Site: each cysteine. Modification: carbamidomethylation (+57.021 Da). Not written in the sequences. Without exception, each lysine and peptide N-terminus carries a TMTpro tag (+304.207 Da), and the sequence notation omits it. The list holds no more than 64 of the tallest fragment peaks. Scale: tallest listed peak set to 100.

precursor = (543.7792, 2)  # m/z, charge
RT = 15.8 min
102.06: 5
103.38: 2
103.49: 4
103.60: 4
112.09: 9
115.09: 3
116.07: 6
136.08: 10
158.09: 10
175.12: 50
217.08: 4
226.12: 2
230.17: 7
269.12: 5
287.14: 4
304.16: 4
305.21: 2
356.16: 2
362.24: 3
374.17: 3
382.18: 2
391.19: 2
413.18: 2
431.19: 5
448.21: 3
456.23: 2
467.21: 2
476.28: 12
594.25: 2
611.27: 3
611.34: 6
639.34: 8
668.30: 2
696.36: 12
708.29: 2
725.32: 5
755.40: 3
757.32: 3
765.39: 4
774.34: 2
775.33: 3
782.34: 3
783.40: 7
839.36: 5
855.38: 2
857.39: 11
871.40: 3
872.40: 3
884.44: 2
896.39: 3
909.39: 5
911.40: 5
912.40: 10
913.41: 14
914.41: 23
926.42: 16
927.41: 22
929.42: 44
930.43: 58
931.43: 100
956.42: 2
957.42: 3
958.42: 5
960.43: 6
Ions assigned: 175.12 -> y1 +R | 304.16 -> y2 +E | 391.19 -> y3 +S | 448.21 -> y4 +G | 611.27 -> y5 +Y | 668.30 -> y6 +G | 725.32 -> y7 +G | 362.24 -> b1 +G | 476.28 -> b3 +GG | 639.34 -> b4 +Y | 696.36 -> b5 +G | 783.40 -> b6 +S | 158.09 -> y1-NH3 | 287.14 -> y2-NH3 | 374.17 -> y3-NH3 | 431.19 -> y4-NH3 | 594.25 -> y5-NH3 | 708.29 -> y7-NH3 | 765.39 -> b6-H2O | 611.34 -> a4 | 755.40 -> a6 | 102.06 -> imm(E) | 112.09 -> imm(R-NH3) | 136.08 -> imm(Y) | 305.21 -> whole tag
Best match: GGGYGSER
Posterior probability: 99%
Also possible: n/a
Mods: only the fixed ones
Calculated monoisotopic mass: 1085.5426 Da
Cleavages seen: 7 of 7
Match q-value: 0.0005
Precursor neutral mass: 1085.544 Da
Residues the ladder does not order: none

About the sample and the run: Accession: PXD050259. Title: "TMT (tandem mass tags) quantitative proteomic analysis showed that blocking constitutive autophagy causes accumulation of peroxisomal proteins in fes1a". The sample was obtained from Arabidopsis thaliana. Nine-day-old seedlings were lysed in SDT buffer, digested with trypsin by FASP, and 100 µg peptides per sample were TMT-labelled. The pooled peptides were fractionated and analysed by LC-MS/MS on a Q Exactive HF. The sample: material: seedlings; medium: MS solid medium. The protein sample was treated with trypsin for digestion. Instrument = Q Exactive HF; fragmentation = HCD.